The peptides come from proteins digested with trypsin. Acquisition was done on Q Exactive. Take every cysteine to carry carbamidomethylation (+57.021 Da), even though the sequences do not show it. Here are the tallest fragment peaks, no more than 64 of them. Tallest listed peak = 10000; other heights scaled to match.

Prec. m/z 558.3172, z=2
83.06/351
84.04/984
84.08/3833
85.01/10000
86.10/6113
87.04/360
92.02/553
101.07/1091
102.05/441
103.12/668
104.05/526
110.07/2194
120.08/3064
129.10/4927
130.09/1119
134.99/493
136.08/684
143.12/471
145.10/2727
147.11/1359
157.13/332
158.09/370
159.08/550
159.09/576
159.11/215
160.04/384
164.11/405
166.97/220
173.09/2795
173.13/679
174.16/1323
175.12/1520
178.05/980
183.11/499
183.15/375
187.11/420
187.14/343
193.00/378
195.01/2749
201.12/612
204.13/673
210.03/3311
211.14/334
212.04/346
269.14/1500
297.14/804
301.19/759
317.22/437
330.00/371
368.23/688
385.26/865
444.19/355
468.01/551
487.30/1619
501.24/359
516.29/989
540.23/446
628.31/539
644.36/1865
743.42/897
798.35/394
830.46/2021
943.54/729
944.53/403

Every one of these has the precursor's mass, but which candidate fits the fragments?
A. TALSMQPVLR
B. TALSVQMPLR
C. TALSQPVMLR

TALSVQMPLR, labeled B.

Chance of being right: 0.99
Matched peaks: {"175.12": "y1 +R", "385.26": "y3 +PL", "516.29": "y4 +M", "644.36": "y5 +Q", "743.42": "y6 +V", "830.46": "y7 +S", "943.54": "y8 +L", "173.09": "b2 +TA", "158.09": "y1-NH3", "368.23": "y3-NH3", "145.10": "a2", "84.04": "Imm-Q-NH3", "86.10": "Imm-L/I", "101.07": "Imm-Q", "104.05": "Imm-M"}